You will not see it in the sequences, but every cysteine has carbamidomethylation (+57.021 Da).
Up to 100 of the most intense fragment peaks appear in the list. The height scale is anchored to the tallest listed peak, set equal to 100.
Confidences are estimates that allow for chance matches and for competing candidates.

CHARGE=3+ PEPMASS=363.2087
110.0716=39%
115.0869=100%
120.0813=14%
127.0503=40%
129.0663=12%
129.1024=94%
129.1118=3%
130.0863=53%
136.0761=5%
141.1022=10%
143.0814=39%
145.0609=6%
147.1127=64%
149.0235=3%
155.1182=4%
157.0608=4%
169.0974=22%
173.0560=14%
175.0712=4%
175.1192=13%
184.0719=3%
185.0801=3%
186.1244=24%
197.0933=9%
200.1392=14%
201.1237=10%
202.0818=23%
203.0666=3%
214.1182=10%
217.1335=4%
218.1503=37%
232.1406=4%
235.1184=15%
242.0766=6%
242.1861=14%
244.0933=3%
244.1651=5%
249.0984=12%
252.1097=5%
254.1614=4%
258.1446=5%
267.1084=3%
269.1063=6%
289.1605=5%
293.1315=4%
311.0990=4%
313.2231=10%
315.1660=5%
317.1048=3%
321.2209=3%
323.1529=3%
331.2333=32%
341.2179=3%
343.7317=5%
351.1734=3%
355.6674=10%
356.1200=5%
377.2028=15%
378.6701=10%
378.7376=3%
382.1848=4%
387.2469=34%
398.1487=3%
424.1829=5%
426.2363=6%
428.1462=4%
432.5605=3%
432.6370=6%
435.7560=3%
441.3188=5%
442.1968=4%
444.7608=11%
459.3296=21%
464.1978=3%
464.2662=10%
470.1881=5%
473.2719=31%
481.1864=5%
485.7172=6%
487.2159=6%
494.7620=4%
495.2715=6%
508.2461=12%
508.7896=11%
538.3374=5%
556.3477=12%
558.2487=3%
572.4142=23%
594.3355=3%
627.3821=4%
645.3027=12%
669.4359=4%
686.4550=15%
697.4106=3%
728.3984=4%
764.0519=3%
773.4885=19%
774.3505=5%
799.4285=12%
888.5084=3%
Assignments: 129.10: y1-H2O; 130.09: y1-NH3; 147.11: y1; 200.14: y2-H2O; 201.12: y2-NH3; 218.15: y2; 313.22: y3-H2O; 315.17: internal SNL; 331.23: y3; 343.73: y6++; 378.74: y7-NH3++; 387.25: y7++; 435.76: y8-NH3++; 441.32: y4-H2O; 459.33: y4; 508.79: y9++; 572.41: y5; 669.44: y6-NH3; 686.46: y6; 773.49: y7
Sequence: AENSNLKLAK, probability 99%
Modified residues: none | Chemical formula: C46H82N14O16 | Monoisotopic mass: 1086.6033 Da | Precursor error: +0.9 ppm | Bond coverage: 8 of 9 | Measured neutral mass: 1086.604 Da

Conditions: The sample originates from Homo sapiens. The fragments were produced by HCD.